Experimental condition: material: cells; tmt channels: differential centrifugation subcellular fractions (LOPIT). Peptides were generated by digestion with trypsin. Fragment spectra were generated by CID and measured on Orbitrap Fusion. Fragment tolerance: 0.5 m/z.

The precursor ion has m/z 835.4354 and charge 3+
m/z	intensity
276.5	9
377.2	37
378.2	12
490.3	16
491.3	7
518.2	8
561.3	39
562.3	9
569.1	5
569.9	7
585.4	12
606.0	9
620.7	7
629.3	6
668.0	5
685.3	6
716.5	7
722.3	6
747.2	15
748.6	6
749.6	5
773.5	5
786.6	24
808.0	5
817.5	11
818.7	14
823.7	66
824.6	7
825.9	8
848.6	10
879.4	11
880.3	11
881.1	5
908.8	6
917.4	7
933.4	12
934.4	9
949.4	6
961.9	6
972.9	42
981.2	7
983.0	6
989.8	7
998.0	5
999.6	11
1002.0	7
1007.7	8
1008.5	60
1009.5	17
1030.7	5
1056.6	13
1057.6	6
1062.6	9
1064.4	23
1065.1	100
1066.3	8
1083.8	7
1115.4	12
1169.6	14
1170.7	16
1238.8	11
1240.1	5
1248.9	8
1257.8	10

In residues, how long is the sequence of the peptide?
Number of residues: 19.

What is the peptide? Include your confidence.
[TMT6plex]-ILIDEENLSWEDAWAITTR
How sure: 99%
Lower-ranked matches: none in contention

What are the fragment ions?
377.2 (y3) | 378.2 (y3 isotope) | 490.3 (y4) | 491.3 (y4 isotope) | 561.3 (y5) | 562.3 (y5 isotope) | 585.4 (b8(2+)) | 786.6 (b11(2+)) | 879.4 (b13(2+)) | 933.4 (y8) | 972.9 (b14(2+)) | 1008.5 (b15(2+)) | 1056.6 (b7) | 1057.6 (b7 isotope) | 1062.6 (y9) | 1064.4 (b16(2+)) | 1115.4 (b17(2+)) | 1169.6 (b8)

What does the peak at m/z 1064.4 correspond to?
m/z 1064.4 represents b16(2+), namely the first 16 residues (ILIDEENLSWEDAWAI), charge 2+.

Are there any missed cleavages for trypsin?
It has none.

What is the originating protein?
Alpha-1,4 glucan phosphorylase (PAPYR_3115, A0ABQ8UUU0), residues 404 to 422.